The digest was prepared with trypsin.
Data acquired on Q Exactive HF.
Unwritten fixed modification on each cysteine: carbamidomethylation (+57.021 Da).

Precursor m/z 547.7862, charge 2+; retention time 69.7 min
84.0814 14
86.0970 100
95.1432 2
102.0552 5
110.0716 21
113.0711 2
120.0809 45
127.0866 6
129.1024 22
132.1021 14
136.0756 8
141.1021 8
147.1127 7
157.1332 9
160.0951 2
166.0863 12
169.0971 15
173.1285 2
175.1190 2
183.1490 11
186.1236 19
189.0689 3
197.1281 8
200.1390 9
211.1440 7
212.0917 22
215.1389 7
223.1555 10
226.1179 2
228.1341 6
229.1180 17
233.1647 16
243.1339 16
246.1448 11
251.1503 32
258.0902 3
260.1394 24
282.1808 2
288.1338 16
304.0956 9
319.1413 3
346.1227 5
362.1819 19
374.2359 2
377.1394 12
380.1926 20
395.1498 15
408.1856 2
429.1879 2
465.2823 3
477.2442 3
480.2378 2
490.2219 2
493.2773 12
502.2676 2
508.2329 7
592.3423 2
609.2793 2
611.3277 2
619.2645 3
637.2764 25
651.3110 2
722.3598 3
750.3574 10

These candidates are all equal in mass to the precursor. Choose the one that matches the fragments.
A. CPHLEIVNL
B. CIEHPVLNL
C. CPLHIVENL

A: CPHLEIVNL. How many b and y ions does each candidate match? 8 for A, 4 for B and 4 for C.

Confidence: 99%
Matched peaks: 132.1021 -> y1; 246.1448 -> y2; 258.0902 -> b2; 395.1498 -> b3; 508.2329 -> b4; 637.2764 -> b5; 319.1413 -> b5^2; 750.3574 -> b6; 228.1341 -> y2-H2O; 229.1180 -> y2-NH3; 377.1394 -> b3-H2O; 490.2219 -> b4-H2O; 619.2645 -> b5-H2O; 480.2378 -> a4; 609.2793 -> a5; 722.3598 -> a6; 362.1819 -> internal HLE-H2O; 380.1926 -> internal HLE; 477.2442 -> internal PHLE; 493.2773 -> internal HLEI; 86.0970 -> L/I immonium; 102.0552 -> E immonium; 110.0716 -> H immonium